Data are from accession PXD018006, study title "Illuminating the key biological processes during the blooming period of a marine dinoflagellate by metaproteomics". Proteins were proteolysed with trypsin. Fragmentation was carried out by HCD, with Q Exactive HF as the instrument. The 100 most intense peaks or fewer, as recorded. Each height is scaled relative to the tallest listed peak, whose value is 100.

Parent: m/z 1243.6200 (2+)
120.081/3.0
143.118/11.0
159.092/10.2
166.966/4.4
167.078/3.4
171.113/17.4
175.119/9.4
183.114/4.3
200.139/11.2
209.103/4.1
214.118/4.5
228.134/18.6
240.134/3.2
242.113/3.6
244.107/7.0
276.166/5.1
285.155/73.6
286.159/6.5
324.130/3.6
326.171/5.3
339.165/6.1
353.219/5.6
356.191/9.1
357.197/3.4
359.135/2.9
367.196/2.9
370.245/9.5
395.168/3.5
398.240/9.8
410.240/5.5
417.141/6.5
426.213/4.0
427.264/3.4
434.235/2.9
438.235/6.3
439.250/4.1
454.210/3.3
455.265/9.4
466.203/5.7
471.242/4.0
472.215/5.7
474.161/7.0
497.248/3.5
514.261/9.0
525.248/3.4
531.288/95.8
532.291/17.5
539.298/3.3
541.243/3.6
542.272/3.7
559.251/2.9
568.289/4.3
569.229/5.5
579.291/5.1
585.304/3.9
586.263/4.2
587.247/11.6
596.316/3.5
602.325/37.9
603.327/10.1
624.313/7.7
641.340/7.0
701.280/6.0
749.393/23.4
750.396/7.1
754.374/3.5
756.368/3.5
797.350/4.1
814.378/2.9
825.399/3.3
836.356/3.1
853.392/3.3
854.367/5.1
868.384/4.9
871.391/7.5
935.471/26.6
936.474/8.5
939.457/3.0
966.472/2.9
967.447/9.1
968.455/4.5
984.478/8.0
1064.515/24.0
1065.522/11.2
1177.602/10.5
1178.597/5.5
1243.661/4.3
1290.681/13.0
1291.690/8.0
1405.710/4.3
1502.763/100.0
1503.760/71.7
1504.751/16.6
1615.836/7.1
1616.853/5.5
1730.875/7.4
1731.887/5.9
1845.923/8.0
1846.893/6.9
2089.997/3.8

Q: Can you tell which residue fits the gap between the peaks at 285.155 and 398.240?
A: Subtraction gives 113.085, which matches the residue mass of leucine or isoleucine (L/I) (113.084).

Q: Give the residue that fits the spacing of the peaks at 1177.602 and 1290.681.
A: The observed gap, 113.079, agrees with the residue mass of leucine or isoleucine (L/I), 113.084.

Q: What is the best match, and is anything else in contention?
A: {"AVNLGWDDLPDLIEWFAPGTTR": 0.99}

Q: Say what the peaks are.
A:
175.119 y1+
276.166 y2+
434.235 y4+
531.288 y5+
602.325 y6+
749.393 y7+
935.471 y8+
1064.515 y9+
1177.602 y10+
1290.681 y11+
1405.710 y12+
1502.763 y13+
1615.836 y14+
1730.875 y15+
171.113 b2+
285.155 b3+
398.240 b4+
455.265 b5+
641.340 b6+
756.368 b7+
871.391 b8+
984.478 b9+
514.261 y5-NH3+
585.304 y6-NH3+
438.235 b5-NH3+
624.313 b6-NH3+
854.367 b8-NH3+
966.472 b9-H2O+
967.447 b9-NH3+
143.118 a2+
370.245 a4+
427.264 a5+
200.139 int(NL-CO)
214.118 int(VN)
228.134 int(NL)
244.107 int(GW)
326.171 int(DLP)
359.135 int(GWD)
417.141 int(WDD)
471.242 int(DLIE)
474.161 int(GWDD)
754.374 int(PDLIEW)
120.081 imm F
159.092 imm W
286.159 b3+ 13C
532.291 y5+ 13C
603.327 y6+ 13C
750.396 y7+ 13C
936.474 y8+ 13C
968.455 b9-NH3+ 13C
1065.522 y9+ 13C
1178.597 y10+ 13C
1291.690 y11+ 13C
1503.760 y13+ 13C
1731.887 y15+ 13C

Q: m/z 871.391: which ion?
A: Peak m/z 871.391 -> b8+: the first 8 residues (AVNLGWDD), charge 1+.